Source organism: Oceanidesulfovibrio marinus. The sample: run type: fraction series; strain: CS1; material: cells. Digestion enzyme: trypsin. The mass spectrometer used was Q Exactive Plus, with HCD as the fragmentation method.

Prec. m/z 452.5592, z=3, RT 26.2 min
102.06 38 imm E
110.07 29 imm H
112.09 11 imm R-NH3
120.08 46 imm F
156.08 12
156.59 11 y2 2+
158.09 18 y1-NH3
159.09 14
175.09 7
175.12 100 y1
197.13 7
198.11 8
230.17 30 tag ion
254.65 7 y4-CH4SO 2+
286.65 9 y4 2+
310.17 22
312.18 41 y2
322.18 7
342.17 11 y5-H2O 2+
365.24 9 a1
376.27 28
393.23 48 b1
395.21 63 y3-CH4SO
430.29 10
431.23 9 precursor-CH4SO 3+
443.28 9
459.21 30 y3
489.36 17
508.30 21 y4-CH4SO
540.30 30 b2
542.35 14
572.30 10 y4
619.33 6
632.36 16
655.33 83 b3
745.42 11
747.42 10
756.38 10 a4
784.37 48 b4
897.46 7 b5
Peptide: [TMT6plex]-YFDELM[Oxidation]HR
Probability correct: 0.99
Modified residues: a TMT 6/10/11-plex tag on the N-terminus and oxidation on M6
Error: +1.1 ppm
Explained intensity: 78%
Cleavages seen: 7 of 7